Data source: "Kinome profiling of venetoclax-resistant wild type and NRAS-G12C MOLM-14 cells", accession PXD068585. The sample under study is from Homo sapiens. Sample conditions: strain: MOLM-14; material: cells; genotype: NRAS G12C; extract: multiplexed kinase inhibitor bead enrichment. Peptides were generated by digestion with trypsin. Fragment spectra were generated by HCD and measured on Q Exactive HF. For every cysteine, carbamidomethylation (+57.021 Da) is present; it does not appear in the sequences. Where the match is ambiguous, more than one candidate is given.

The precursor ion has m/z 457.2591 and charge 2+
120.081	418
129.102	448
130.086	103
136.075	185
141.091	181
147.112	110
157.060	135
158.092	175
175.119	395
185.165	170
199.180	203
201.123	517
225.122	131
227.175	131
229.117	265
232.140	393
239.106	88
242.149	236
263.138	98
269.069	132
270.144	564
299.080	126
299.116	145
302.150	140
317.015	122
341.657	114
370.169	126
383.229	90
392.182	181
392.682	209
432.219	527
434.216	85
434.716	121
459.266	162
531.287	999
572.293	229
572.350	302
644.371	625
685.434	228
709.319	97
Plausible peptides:
* (ac)-NILVAEGR (confidence 0.90)
Molecular formula: C39H68N12O13 | Mass error: +0.8 ppm | Matched intensity: 46% | Backbone bonds with an ion: 6 of 7 | Source protein: Proto-oncogene tyrosine-protein kinase receptor Ret (RET, P07949) | Protein's organism: Homo sapiens | Measured neutral mass: 912.504 Da | Residues whose order the peaks leave open: A5-E6
Assigned peaks: y1 = 175.119, y2 = 232.140, y4 = 432.219, y5 = 531.287, y6 = 644.371, b1 = 157.060, b2 = 270.144, b3 = 383.229, y1-NH3 = 158.092, a2 = 242.149, internal IL-CO = 199.180, internal IL = 227.175